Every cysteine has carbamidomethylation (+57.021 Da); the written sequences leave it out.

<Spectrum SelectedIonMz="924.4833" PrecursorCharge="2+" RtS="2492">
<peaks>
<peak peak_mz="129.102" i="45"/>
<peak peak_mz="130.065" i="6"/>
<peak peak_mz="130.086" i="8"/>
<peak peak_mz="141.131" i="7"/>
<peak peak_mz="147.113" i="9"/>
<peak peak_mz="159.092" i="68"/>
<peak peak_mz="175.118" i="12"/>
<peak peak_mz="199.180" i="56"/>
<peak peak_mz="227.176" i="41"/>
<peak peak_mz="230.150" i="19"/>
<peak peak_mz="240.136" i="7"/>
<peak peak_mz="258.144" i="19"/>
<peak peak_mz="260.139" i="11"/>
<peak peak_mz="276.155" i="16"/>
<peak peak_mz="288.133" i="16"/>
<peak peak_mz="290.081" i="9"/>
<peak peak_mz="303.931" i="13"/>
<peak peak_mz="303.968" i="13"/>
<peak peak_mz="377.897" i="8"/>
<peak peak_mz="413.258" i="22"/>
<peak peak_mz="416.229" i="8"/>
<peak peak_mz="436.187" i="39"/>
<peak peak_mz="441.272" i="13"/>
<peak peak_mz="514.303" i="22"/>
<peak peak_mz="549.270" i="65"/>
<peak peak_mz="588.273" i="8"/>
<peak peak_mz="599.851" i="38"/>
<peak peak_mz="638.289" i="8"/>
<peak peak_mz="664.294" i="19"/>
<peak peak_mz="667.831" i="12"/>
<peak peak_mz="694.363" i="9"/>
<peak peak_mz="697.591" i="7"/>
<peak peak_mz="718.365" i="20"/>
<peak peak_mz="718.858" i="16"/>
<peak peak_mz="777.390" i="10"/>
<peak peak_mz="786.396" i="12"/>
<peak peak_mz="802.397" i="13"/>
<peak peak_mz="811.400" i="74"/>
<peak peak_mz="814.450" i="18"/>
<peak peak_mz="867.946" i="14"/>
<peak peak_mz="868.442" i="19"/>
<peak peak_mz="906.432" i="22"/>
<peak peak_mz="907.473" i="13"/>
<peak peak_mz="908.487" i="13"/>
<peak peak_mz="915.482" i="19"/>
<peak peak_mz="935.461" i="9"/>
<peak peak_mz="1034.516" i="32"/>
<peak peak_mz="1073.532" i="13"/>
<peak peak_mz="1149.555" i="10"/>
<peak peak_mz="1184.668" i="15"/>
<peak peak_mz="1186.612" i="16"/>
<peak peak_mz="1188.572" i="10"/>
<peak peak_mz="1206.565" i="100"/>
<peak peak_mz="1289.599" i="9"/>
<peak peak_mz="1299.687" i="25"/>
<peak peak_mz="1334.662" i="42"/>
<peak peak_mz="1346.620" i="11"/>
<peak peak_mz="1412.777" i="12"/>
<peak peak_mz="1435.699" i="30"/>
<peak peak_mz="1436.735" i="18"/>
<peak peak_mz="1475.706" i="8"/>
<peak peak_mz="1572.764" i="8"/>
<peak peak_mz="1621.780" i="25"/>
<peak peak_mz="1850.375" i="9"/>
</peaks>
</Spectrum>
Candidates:
  IIWTKGDKELDLCEK (confidence 0.99)
Mods: only the fixed ones; Monoisotopic mass: 1846.9499 Da; Mass error: +1.2 ppm; Bonds covered: 14 of 14; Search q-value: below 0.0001; Organism: Mus musculus
Peak identities: 129.102 (y1-18) | 130.086 (y1-17) | 147.113 (y1) | 159.092 (Imm-W) | 199.180 (a2) | 227.176 (b2) | 230.150 (TK internal) | 258.144 (y2-18) | 260.139 (WT-28 internal) | 276.155 (y2) | 288.133 (WT internal) | 290.081 (CE internal) | 413.258 (b3) | 416.229 (WTK internal) | 436.187 (y3) | 514.303 (b4) | 549.270 (y4) | 664.294 (y5) | 667.831 (y11(2+)) | 718.365 (y12(2+)) | 777.390 (y6) | 802.397 (y13-18(2+)) | 811.400 (y13(2+)) | 814.450 (b7) | 867.946 (y14(2+)) | 868.442 (y14(2+) iso1) | 906.432 (y7) | 915.482 (p-18(2+)) | 1034.516 (y8) | 1149.555 (y9) | 1184.668 (b10) | 1188.572 (y10-18) | 1206.565 (y10) | 1299.687 (b11) | 1334.662 (y11) | 1412.777 (b12) | 1435.699 (y12) | 1621.780 (y13)

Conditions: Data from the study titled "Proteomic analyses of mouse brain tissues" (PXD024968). Sample organism: Mus musculus. Digestion: trypsin. MS/MS on Q Exactive HF, fragmentation by HCD.